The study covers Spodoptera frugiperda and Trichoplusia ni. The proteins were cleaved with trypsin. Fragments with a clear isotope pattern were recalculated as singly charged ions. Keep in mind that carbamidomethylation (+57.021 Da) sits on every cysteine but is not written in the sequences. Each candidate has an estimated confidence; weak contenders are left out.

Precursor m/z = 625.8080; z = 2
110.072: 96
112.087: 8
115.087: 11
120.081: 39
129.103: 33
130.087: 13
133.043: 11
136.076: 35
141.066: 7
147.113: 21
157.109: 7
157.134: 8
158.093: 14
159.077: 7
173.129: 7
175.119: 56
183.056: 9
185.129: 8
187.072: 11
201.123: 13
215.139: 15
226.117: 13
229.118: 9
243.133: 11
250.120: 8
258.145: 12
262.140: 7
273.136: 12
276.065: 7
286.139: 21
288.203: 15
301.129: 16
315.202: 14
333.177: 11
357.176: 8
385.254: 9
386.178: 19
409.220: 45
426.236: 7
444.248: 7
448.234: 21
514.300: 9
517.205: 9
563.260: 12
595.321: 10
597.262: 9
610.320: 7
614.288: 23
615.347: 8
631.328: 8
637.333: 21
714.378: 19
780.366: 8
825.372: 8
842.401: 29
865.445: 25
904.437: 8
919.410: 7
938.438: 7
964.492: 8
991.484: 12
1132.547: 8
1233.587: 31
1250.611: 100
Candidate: RNDLDIDSFR (90%)
PTMs: none
Chemical formula: C52H83N17O19
Theoretical neutral mass: 1249.6051 Da
Intensity explained: 37%
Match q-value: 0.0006
Precursor neutral mass: 1249.601 Da
Identified fragments: imm. R-NH3 at 112.087; imm. F at 120.081; y1-H2O at 157.109; y1-NH3 at 158.093; y1 at 175.119; b3 at 386.178; y3 at 409.220; b5-NH3 at 597.262; b5 at 614.288; y5 at 637.333; b7-NH3 at 825.372; b7 at 842.401; y7 at 865.445; p at 1250.611